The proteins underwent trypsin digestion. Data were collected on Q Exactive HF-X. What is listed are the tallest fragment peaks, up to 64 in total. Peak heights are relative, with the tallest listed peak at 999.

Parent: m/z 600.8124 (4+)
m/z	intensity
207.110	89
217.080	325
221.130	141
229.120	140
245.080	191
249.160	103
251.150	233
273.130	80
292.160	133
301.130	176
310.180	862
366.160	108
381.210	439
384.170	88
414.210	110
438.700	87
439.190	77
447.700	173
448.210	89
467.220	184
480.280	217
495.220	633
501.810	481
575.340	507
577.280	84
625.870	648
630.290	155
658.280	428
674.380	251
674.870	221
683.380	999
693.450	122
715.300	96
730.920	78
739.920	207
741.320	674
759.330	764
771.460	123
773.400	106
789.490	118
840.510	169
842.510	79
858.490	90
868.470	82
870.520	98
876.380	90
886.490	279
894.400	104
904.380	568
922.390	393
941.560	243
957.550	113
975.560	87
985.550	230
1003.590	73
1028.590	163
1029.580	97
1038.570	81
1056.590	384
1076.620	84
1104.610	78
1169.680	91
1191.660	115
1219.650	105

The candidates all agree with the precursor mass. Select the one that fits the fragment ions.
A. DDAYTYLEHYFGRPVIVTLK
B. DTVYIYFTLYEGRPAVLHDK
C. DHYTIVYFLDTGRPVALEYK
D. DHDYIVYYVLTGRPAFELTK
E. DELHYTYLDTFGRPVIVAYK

Answer: E

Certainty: near certain, 99%
Ion assignments: y12^2 at 683.380 | y2 at 310.180 | b6 at 759.330 | b6-H2O at 741.320 | y11^2 at 625.870 | b4 at 495.220 | b7-H2O at 904.380 | y10^2 at 575.340 | y9^2 at 501.810 | y3 at 381.210 | b5 at 658.280 | b7 at 922.390 | a2 at 217.080 | y12-H2O^2 at 674.380 | LH internal at 251.150 | y12-NH3^2 at 674.870 | y4 at 480.280 | y13^2 at 739.920 | b2 at 245.080 | HY internal at 301.130 | a5 at 630.290 | LD internal at 229.120 | y7 at 789.490 | LHY internal at 414.210 | a7 at 894.400 | y13-H2O^2 at 730.920